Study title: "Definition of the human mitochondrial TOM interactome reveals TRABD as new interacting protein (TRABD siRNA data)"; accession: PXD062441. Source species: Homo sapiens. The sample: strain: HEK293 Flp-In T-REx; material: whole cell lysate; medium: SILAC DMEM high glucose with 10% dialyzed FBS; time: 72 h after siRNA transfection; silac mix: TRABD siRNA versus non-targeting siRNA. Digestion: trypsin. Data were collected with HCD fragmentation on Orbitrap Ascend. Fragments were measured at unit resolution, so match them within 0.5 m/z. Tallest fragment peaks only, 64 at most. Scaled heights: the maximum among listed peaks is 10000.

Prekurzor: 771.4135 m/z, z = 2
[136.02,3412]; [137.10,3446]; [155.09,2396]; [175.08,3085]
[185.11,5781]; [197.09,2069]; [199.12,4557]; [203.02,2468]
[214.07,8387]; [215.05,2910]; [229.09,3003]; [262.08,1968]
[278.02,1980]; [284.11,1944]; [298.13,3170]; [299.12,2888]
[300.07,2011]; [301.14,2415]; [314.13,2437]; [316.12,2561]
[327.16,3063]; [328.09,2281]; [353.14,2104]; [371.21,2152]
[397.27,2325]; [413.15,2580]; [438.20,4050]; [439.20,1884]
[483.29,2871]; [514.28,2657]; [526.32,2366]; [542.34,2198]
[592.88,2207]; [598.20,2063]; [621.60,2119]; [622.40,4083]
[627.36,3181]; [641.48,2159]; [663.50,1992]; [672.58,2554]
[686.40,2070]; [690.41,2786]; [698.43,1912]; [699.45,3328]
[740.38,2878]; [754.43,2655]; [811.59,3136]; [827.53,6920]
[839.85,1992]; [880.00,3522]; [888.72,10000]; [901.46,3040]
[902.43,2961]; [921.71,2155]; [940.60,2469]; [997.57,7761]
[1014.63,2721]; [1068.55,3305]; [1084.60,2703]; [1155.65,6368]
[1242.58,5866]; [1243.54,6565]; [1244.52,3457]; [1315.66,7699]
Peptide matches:
#1 IIC[+57.0215]SAGLSLLAEER[+10.0083], probability 0.99
Mods: carbamidomethylation on C3 and a heavy SILAC label on R14
Elemental formula: C59[13C]6H114N14[15N]4O22S
Monoisotopic mass: 1540.8158 Da
Precursor mass error: -2.2 ppm
Explained intensity: 26%
Bonds covered: 11 of 13
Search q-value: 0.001
Protein's organism: Homo sapiens
Neutral mass: 1540.812 Da
Stretches of unproven order: A11-E12
Marked peaks: y9 997.57, y12 1315.66, y7 827.53, y11 1155.65, y1 185.11, a2 199.12, y10 1068.55, y5 627.36, y6 740.38, y4 514.28, y8 940.60, y2 314.13